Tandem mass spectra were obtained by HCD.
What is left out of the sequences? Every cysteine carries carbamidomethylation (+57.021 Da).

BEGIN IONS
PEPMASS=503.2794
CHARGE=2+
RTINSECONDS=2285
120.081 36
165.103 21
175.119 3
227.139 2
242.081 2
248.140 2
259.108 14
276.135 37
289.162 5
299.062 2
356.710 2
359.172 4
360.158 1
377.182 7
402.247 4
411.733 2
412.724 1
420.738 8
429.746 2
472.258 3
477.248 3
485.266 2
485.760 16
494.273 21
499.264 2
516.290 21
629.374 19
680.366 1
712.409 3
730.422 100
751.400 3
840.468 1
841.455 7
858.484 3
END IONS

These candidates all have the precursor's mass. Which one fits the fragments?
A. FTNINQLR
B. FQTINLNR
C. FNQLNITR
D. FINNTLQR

Answer: B
Matches among the b and y ions: 3 for A, 10 for B, 3 for C and 3 for D.

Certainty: 99%
Assignments: {"y6": 730.422, "b2": 276.135, "immonium F": 120.081, "parent-H2O^2": 494.273, "y4": 516.290, "y5": 629.374, "b2-NH3": 259.108, "y7-H2O^2": 420.738, "b3": 377.182, "y7-NH3": 841.455, "y2": 289.162, "y3": 402.247, "b3-H2O": 359.172, "y6-H2O": 712.409, "y7": 858.484, "b4-H2O": 472.258, "y1": 175.119, "y7^2": 429.746, "a2": 248.140, "y6-H2O^2": 356.710, "y4-NH3": 499.264, "b3-NH3": 360.158, "y7-H2O": 840.468}